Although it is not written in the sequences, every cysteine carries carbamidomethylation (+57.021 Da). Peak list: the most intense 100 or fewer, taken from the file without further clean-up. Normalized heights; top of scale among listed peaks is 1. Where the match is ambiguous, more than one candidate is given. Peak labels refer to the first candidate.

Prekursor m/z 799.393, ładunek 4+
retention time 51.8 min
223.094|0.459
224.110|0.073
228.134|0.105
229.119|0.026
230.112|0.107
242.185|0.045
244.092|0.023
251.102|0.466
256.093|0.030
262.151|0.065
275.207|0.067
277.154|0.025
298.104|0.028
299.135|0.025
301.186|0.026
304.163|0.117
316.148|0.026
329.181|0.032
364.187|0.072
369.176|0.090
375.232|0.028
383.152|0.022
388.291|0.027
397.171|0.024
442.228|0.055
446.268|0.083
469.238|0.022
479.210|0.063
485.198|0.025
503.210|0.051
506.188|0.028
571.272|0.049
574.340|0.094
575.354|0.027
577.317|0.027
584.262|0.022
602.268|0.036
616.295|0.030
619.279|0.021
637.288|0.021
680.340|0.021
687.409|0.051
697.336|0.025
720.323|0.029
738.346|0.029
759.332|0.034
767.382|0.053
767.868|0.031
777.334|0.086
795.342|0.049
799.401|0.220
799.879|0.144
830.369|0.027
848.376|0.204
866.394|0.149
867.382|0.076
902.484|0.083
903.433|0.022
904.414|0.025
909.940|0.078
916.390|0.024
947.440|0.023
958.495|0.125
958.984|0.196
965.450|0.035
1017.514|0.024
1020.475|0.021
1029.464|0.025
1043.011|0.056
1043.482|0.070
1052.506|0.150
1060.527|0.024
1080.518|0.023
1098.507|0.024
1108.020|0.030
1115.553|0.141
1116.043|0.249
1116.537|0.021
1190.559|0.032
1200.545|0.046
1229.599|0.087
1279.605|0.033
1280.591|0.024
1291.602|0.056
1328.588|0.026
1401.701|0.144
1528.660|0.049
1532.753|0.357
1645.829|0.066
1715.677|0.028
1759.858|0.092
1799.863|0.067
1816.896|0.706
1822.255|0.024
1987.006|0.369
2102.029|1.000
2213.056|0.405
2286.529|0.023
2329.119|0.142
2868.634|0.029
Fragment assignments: y2 +KK = 275.207, y3 +L = 388.291, y8 = 902.484, y9 +D = 1017.514, y13 = 1401.701, y14 +M = 1532.753, y15 +I = 1645.829, y16 +N = 1759.858, y17 +G = 1816.896, y18++ +V = 958.495, y19 +A = 1987.006, y20 +N[Deamidated] = 2102.029, y21++ +Q = 1115.553, y22 +V = 2329.119, b2 +SY = 251.102, b3 +I = 364.187, b4 +D = 479.210, b6 +SA = 637.288, b8 +TG = 795.342, b9 +A = 866.394, b10 +V = 965.450, b13 +QN[Deamidated]A = 1279.605, y17-NH3 = 1799.863, y20-NH3++ = 1043.011, y21-NH3 = 2213.056, b6-H2O = 619.279, b7-H2O = 720.323, b8-H2O = 777.334, b9-H2O = 848.376, b10-H2O = 947.440, b21-NH3++ = 1052.506, b22-H2O++ = 1080.518, int VQ = 228.134, int ID = 229.119, int ATG = 230.112, int LK = 242.185, int QN[Deamidated] = 244.092, int YI = 277.154, int IDS = 316.148, int TGAV = 329.181
Candidate: SYIDSATGAVQN[Deamidated]AVGNIMGNRGDQAEGELKK
Estimated confidence: medium, 80%
Could also be: SYIDSATGAVQ[Deamidated]NAVGNIMGNRGDQAEGELKK, very low, 5%; SYIDSATGAVQNAVGNIMGNRGDQAEGELKK selected as M+1, very low, 5%
From protein: CsbD-like domain-containing protein (SMACR_07519, A0A8S8ZYG0)
Location: 11-41
Precursor neutral mass: 3193.543 Da

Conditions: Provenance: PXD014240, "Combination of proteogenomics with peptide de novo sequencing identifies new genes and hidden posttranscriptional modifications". The biological material was derived from Sordaria macrospora. Experimental condition: strain: R19027 (wild type); genotype: wild type; genome: PRJNA391581; material: mycelium; time: 7 days; medium: BMM liquid medium; method: trypsin digestion, pH 8. Cleavage enzyme: trypsin.